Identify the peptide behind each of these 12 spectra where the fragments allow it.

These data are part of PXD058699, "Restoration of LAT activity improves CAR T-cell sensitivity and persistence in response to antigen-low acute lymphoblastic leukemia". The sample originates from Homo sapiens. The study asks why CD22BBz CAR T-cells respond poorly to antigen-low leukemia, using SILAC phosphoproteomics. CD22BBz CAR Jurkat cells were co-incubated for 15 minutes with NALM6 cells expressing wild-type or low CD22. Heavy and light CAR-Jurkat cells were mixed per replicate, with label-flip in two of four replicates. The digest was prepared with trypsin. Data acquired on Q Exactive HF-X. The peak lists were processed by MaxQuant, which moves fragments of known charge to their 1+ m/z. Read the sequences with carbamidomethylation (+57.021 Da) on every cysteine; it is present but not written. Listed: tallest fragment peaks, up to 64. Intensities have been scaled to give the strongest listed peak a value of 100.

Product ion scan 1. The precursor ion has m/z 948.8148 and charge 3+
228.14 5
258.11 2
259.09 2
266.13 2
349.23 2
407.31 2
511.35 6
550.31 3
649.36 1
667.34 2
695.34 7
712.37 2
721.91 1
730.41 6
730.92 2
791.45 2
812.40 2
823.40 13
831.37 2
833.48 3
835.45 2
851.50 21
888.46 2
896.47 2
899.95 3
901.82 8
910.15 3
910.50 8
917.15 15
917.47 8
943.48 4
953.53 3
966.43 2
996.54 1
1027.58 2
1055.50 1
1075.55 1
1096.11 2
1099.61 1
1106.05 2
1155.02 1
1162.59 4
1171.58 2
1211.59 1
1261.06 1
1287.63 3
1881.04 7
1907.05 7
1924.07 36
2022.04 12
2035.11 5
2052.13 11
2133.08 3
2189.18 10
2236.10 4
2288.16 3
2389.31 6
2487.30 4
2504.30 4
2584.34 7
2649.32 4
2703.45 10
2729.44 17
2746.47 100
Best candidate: LEDSLHQPLQGS(+79.97)PTR(+6.02)PASAFDR(+6.02)PAR(+6.02)
How sure: fairly confident
Theoretical neutral mass: 2843.4214 Da; Precursor error: +0.4 ppm; Protein match: Microtubule organization protein AKNA (AKNA, Q7Z591)
Fragment annotation: y3 349.23, y4 511.35, y10^2+ 550.31, a6 667.34, b6 695.34, y13-NH3^2+ 721.91, y13^2+ 730.41, b7 823.40, y19^2+ 1075.55, y10 1099.61, b12-H3PO4 1287.63, y18-H3PO4 1924.07, y18 2022.04, y19-H3PO4 2052.13, y19-NH3 2133.08, y20-H3PO4 2189.18, b21-H3PO4 2236.10, y22-H3PO4 2389.31, y22 2487.30, y23-H3PO4 2504.30, y23-H2O 2584.34

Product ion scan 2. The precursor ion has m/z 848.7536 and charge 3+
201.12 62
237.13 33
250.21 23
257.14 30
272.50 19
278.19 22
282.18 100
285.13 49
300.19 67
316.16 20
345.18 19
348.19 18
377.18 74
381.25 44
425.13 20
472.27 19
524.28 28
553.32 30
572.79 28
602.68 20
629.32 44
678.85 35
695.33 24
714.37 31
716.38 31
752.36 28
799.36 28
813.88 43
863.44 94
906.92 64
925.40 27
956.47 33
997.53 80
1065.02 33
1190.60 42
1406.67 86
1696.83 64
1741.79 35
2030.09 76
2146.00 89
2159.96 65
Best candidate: VVTVFSVADGYSENNVFYGHHAK(+4.03)
How sure: confident
Theoretical neutral mass: 2543.2383 Da; Precursor error: +0.3 ppm; Protein match: WD repeat-containing protein 1 (WDR1, O75083)
Fragment annotation: int(VT) 201.12, b3-H2O 282.18, b3 300.19, int(TVF) 348.19, b4-H2O 381.25, y5 553.32, y12-NH3^2+ 695.33, y6 716.38, y14^2+ 813.88, y7 863.44, y16^2+ 906.92, y17^2+ 956.47, y10 1190.60, y12 1406.67, y15 1741.79, y19 2146.00

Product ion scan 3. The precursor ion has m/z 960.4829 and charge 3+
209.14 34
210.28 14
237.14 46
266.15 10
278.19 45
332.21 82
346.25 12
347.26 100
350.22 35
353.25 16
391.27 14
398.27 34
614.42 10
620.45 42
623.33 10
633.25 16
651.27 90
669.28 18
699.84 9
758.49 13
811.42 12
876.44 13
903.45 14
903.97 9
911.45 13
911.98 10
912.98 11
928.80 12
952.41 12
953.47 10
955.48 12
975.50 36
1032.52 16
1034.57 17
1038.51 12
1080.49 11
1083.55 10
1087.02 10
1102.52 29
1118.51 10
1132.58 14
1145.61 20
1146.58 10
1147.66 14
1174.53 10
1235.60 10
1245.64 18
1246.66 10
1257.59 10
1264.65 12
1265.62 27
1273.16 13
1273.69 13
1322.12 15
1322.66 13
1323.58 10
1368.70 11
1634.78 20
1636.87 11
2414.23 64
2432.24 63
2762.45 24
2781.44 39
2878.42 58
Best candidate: HVLPNSNNVGITDCLLEESS(+79.97)PK(+4.03)LPR(+6.02)
How sure: leaning
Other candidates: HVLPNSNNVGITDCLLEES(+79.97)SPK(+4.03)LPR(+6.02) - doubtful
Protein match: G2/M phase-specific E3 ubiquitin-protein ligase (G2E3, Q7L622)
Fragment annotation, taking the likeliest candidate: a2 209.14, b2 237.14, y2 278.19, b3-H2O 332.21, b3 350.22, y3 391.27, y5 620.45, y10^2+ 623.33, b8 876.44, y16-H3PO4^2+ 903.97, b9 975.50, b10 1032.52, y9-H3PO4 1034.57, y9 1132.58, b11 1145.61, y10-H3PO4 1147.66, y10 1245.64, b12 1246.66, y22^2+ 1265.62, y23-H3PO4^2+ 1273.16, b15 1634.78, y14-H3PO4 1636.87, y22-H3PO4 2432.24

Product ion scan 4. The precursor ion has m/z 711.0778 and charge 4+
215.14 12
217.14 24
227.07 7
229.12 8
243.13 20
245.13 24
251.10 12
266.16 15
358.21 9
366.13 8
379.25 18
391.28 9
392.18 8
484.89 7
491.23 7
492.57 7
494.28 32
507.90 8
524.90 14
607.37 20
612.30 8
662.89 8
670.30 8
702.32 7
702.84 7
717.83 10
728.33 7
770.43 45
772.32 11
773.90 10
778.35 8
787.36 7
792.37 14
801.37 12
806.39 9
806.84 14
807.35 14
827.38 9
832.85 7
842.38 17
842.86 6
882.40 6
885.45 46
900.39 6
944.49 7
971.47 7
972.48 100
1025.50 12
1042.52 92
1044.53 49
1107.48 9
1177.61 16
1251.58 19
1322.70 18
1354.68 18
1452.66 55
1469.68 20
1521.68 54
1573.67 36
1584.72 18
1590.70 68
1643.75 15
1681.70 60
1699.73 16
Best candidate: IETM(+15.99)NK(+4.03)S(+79.97)PHISNCSVASDYLDLDK(+4.03)
How sure: fairly confident
Other candidates: IET(+79.97)M(+15.99)NK(+4.03)SPHISNCSVASDYLDLDK(+4.03) - doubtful
Theoretical neutral mass: 2840.2849 Da; Precursor error: -1.0 ppm; Protein match: RAD51-associated protein 1 (RAD51AP1, Q96B01)
Fragment annotation, taking the likeliest candidate: a2 215.14, int(LD) 229.12, b2 243.13, y2 266.16, int(SDY) 366.13, y3 379.25, int(DYL) 392.18, b12^3+ 484.89, y4 494.28, y5 607.37, y18^3+ 702.32, b12-H2O^2+ 717.83, y6 770.43, y14-NH3^2+ 787.36, b14-H3PO4^2+ 801.37, b7-H3PO4 806.39, b13^2+ 806.84, y7 885.45, y8 972.48, y9-H2O 1025.50, b10 1251.58, b12-H3PO4 1354.68, b12 1452.66, y14-NH3 1573.67, y14 1590.70, b14-H2O 1681.70, b14 1699.73

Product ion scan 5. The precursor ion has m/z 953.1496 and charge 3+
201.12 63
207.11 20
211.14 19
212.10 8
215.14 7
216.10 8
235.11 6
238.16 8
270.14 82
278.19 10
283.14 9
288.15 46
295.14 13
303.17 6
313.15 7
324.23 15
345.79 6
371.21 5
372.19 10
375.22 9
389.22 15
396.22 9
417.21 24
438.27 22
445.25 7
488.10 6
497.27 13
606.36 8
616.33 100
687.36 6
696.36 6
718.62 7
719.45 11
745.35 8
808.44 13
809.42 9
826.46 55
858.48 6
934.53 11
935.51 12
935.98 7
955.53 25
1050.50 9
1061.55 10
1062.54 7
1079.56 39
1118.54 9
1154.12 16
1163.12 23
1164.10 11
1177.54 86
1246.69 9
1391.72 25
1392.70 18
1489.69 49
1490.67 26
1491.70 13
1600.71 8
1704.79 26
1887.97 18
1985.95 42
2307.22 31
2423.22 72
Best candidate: SLSFPILNPALSQPSQPSS(+79.97)PLPGSHGR(+6.02)
How sure: leaning
Other candidates: SLSFPILNPALSQPSQPS(+79.97)SPLPGSHGR(+6.02) - doubtful
Protein match: RING finger protein 214 (RNF214, Q8ND24)
Fragment annotation, taking the likeliest candidate: b2 201.12, int(SF-CO) 207.11, int(PI) 211.14, int(NP) 212.10, int(SQ) 216.10, int(SF) 235.11, y2 238.16, b3-H2O 270.14, int(NPA) 283.14, b3 288.15, int(SQP-H2O) 295.14, int(SQP) 313.15, int(PIL) 324.23, y3 375.22, int(LNPA) 396.22, b4-H2O 417.21, int(PILN) 438.27, int(LSFP) 445.25, int(PALSQ) 497.27, int(PILNPA) 606.36, y6 616.33, y14-H3PO4^2+ 696.36, y14^2+ 745.35, y8 826.46, y20^2+ 1050.50, y11-H3PO4 1079.56, y23-H3PO4^2+ 1163.12, y11 1177.54, y14-H3PO4 1391.72, y14 1489.69, y15-NH3 1600.71, y16 1704.79, y19-H3PO4 1887.97, y19 1985.95, y23 2423.22

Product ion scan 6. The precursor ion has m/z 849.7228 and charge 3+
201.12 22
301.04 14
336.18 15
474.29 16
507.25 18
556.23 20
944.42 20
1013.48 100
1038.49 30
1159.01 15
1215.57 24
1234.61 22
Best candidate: VPHLEEVM(+15.99)SPVTTPT(+79.97)DEDVGHR(+6.02)
How sure: tentative
Fragment annotation: int(VT) 201.12, y4 474.29, y9-H3PO4^2+ 507.25, y9^2+ 556.23, y9-H3PO4 1013.48, b9 1038.49, y11-H3PO4 1215.57, b11 1234.61

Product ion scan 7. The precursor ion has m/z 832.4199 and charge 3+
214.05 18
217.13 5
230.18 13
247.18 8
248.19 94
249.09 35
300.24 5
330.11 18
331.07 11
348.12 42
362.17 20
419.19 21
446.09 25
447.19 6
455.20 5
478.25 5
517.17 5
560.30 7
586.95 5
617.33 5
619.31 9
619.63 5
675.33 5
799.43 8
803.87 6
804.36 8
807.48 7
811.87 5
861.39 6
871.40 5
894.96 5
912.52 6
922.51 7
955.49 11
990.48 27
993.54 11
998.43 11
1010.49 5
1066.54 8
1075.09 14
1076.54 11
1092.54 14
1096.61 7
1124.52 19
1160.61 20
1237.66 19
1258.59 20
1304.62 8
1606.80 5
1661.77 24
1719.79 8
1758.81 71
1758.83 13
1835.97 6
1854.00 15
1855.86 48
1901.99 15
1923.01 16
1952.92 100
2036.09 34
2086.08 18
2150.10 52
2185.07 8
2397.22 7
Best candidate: TM(+15.99)IIS(+79.97)PER(+6.02)LDPFADGGK(+4.03)TPDPK(+4.03)
How sure: fairly confident
Theoretical neutral mass: 2494.2362 Da; Precursor error: +0.7 ppm; Protein match: Splicing factor 3B subunit 1 (SF3B1, O75533)
Fragment annotation: y2-H2O 230.18, y2 248.19, b2 249.09, b3 362.17, int(PER(+6.02)LD) 617.33, b7-CH4SO 804.36, y8 807.48, y9 922.51, y10 993.54, y20-H3PO4^2+ 1075.09, b20^2+ 1124.52, b10-H3PO4 1160.61, y12 1237.66, b10 1258.59, y17-H2O 1835.97, y17 1854.00, y18-H3PO4 1923.01, y19-H3PO4 2036.09, b20-H3PO4 2150.10

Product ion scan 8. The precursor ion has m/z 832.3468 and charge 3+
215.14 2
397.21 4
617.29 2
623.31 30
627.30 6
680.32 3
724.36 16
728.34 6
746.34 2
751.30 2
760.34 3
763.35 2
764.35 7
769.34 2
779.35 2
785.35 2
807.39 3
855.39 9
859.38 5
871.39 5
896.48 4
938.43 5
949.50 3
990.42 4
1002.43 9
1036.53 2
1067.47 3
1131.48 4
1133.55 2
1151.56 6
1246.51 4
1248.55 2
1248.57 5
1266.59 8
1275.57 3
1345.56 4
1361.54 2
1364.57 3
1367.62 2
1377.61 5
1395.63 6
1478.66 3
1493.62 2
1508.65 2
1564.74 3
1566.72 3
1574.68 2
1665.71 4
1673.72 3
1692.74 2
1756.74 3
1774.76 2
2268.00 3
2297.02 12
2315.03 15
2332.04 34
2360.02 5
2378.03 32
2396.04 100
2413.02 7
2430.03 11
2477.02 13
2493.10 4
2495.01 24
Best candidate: ELDR(+6.02)EDK(+4.03)AS(+79.97)DDEMM(+15.99)TPESER(+6.02)
How sure: leaning
Other candidates: ELDR(+6.02)EDK(+4.03)AS(+79.97)DDEM(+15.99)MTPESER(+6.02) - doubtful
Protein match: Zinc finger and BTB domain-containing protein 18 (ZBTB18, Q99592)
Fragment annotation, taking the likeliest candidate: a2 215.14, y3 397.21, y5 623.31, y6 724.36, b6-H2O 746.34, y13-H3PO4^2+ 751.30, b6 764.35, y7-CH4SO 807.39, y7 871.39, b7 896.48, y8-CH4SO 938.43, b8-H2O 949.50, y8 1002.43, b9-H3PO4 1036.53, y9-CH4SO 1067.47, y9 1131.48, b10-H3PO4 1151.56, y10 1246.51, b11-H3PO4 1266.59, y11 1361.54, b11 1364.57, b12-H3PO4 1395.63, b12 1493.62, b14-H3PO4 1673.72, b15-H3PO4 1774.76, y19-H3PO4 2268.00

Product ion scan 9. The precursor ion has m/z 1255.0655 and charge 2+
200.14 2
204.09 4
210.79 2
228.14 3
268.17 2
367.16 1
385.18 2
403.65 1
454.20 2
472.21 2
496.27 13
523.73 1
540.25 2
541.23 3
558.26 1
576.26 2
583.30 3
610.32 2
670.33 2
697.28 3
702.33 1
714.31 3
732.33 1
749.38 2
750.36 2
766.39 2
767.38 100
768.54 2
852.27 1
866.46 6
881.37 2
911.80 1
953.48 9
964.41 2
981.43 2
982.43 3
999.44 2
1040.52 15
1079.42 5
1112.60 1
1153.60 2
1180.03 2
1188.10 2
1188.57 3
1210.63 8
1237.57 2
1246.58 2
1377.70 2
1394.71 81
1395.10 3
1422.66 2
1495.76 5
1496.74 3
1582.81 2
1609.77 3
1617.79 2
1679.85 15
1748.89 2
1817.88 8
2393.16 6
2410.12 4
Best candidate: QVSSSSSS(+79.97)PSTPSGLSSVPSSPMSR(+6.02)
How sure: fairly confident
Other candidates: QVSSSSS(+79.97)SPSTPSGLSSVPSSPMSR(+6.02) - doubtful
Theoretical neutral mass: 2508.1147 Da; Precursor error: +0.7 ppm; Protein match: Ataxin-7 (ATXN7, O15265)
Fragment annotation, taking the likeliest candidate: a2 200.14, b2 228.14, y2 268.17, b4-NH3 385.18, y4 496.27, b6-H2O 558.26, b6 576.26, y5 583.30, y6 670.33, y7-H2O 749.38, y7-NH3 750.36, y7 767.38, y8 866.46, y9 953.48, y10 1040.52, y11 1153.60, y12 1210.63, y14 1394.71, y15 1495.76, y17 1679.85

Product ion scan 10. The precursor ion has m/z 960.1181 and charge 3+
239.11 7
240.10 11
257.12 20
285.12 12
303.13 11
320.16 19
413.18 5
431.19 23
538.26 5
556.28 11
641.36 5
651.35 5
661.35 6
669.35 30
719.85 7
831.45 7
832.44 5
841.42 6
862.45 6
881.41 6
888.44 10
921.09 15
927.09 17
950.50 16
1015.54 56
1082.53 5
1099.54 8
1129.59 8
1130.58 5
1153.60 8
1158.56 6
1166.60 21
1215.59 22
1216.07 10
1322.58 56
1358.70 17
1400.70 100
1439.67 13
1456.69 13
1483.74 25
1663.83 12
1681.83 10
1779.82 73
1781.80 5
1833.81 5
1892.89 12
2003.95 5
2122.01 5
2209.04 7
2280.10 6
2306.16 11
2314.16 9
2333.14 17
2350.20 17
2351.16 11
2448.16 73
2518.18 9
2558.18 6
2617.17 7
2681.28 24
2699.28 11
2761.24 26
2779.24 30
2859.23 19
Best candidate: SSQQPAASTQLPTT(+79.97)PSSNPSGLNQHTR(+6.02)
How sure: fairly confident
Theoretical neutral mass: 2877.3350 Da; Precursor error: -0.9 ppm; Protein match: Peptide-N(4)-(N-acetyl-beta-glucosaminyl)asparagine amidase (NGLY1, Q96IV0)
Fragment annotation: int(HT) 239.11, int(QQ) 257.12, b3-H2O 285.12, b3 303.13, b4-H2O 413.18, b4 431.19, int(PAASTQ) 556.28, y5 661.35, y7 831.45, y16-H3PO4^2+ 841.42, y16-H2O^2+ 881.41, y9 1015.54, b11 1099.54, y10 1129.59, y23-H2O^2+ 1215.59, y23-NH3^2+ 1216.07, y13 1400.70, precursor^2+ 1439.67, y14-H3PO4 1483.74, y16-H3PO4 1681.83, y16 1779.82, y17 1892.89, y19 2122.01, y20 2209.04, y21 2280.10, y23-H3PO4 2350.20, y23 2448.16

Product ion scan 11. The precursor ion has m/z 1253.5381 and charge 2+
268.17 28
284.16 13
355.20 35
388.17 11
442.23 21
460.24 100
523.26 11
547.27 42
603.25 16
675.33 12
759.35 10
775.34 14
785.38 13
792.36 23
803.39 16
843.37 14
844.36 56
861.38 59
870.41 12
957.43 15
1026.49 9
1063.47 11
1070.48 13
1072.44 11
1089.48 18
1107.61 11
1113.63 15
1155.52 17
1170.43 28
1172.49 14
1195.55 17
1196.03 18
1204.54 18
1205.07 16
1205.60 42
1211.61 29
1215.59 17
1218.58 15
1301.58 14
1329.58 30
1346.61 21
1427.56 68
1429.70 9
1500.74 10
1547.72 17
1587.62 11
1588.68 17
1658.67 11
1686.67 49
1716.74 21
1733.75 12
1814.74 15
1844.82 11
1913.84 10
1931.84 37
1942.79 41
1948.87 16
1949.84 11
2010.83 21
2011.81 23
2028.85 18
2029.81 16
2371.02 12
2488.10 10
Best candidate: QGADR(+6.02)EES(+79.97)PMTGVCVQQSPVASS
How sure: fairly confident
Theoretical neutral mass: 2505.0608 Da; Precursor error: +0.3 ppm; Protein match: Dual specificity tyrosine-phosphorylation-regulated kinase 1A (DYRK1A, Q13627)
Fragment annotation: int(PVA) 268.17, int(SPV) 284.16, int(SPVA) 355.20, int(CVQ) 388.17, y5-H2O 442.23, y5 460.24, y6 547.27, y7 675.33, b7-NH3 775.34, y8-H2O 785.38, b7 792.36, y8 803.39, b8-H3PO4 861.38, b19^2+ 1072.44, b10-H3PO4 1089.48, b10-NH3 1170.43, y12 1218.58, b13-H3PO4 1346.61, b13-NH3 1427.56, y15 1547.72, b15-NH3 1686.67, b16-NH3 1814.74, b17-NH3 1942.79, b18-H3PO4 1948.87, b18-NH3 2029.81

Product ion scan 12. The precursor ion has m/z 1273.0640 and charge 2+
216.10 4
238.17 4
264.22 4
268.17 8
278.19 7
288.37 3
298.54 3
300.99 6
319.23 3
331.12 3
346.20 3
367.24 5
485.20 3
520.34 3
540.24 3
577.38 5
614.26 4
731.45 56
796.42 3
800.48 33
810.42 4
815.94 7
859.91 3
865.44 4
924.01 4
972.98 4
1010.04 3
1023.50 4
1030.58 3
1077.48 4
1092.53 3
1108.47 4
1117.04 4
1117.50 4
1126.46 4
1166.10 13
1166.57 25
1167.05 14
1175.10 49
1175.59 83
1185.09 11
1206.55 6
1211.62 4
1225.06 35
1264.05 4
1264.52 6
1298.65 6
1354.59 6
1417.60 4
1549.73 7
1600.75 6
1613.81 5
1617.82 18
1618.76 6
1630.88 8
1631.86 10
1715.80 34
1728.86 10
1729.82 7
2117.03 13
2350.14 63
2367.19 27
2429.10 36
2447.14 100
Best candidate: SQDATFS(+79.97)PGSEQAEK(+4.03)S(+79.97)PGPIVSR(+6.02)
How sure: fairly confident
Other candidates: SQDAT(+79.97)FSPGSEQAEK(+4.03)S(+79.97)PGPIVSR(+6.02) - doubtful
Theoretical neutral mass: 2544.1180 Da; Precursor error: -1.8 ppm; Protein match: Zinc finger C3HC-type protein 1 (ZC3HC1, Q86WB0)
Fragment annotation, taking the likeliest candidate: b2 216.10, y2 268.17, b3 331.12, y3 367.24, b5-H2O 485.20, y5 577.38, y7 731.45, y8-H3PO4 800.48, y16-H3PO4^2+ 815.94, y18-H3PO4^2+ 972.98, y19-H3PO4^2+ 1023.50, y9 1030.58, precursor-H2O^2+ 1264.05, b14-H3PO4 1417.60, b15-H3PO4 1549.73, y15-H2O 1613.81, y16-H3PO4 1630.88, y16 1728.86, y20-H3PO4 2117.03